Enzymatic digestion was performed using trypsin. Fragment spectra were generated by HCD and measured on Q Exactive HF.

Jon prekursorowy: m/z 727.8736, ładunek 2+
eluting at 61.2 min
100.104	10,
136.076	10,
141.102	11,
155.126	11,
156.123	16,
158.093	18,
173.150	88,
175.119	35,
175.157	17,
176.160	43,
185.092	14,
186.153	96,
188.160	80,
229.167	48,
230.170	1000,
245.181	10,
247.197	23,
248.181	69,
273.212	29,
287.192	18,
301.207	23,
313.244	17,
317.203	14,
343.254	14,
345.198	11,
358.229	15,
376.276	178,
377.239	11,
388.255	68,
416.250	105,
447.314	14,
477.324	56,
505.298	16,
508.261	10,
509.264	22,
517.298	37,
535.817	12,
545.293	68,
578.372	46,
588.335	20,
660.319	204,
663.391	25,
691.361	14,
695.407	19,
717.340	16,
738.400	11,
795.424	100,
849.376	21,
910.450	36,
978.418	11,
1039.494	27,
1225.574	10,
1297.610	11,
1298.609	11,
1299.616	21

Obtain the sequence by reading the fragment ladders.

Precursor (2+) at m/z 727.8736: neutral mass 1453.733 Da.

y series from the C-terminal end, starting value H2O + H+ (19.018):
y1 376.276: +357.258 = K(+229.16)
y2 477.324: +101.048 = T
y3 578.372: +101.048 = T
y4 738.400: +160.028 = C(+57.02)
y5 795.424: +57.024 = G
y6 910.450: +115.026 = D
y7 1039.494: +129.044 = E
The gap from the last y ion to the whole peptide (MH+) is 415.25, which corresponds to W with the terminal +229.16

From a start of one proton (1.007), the b ions read from the N-terminal end:
b1 416.250: +415.243 = W with the terminal +229.16
b2 545.293: +129.043 = E
b3 660.319: +115.026 = D
b4 717.340: +57.021 = G
b6 978.418: +261.078 = a gap, perhaps C(+57.02) + T, or M(+15.99) + N
Whole peptide (MH+, less water) minus the last b ion: 458.31 = a gap, perhaps K(+229.16) + T

The matching sequence is [+229.1629]-WEDGC[+57.0215]TTK[+229.1629], which has a calculated mass of 1453.728 Da.

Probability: 99%
Peaks accounted for: 230.17 intact tag | 376.28 y1 | 388.26 a1 | 416.25 b1 | 477.32 y2 | 517.30 a2 | 545.29 b2 | 578.37 y3 | 660.32 b3 | 717.34 b4 | 738.40 y4 | 795.42 y5 | 910.45 y6 | 978.42 b6 | 1039.49 y7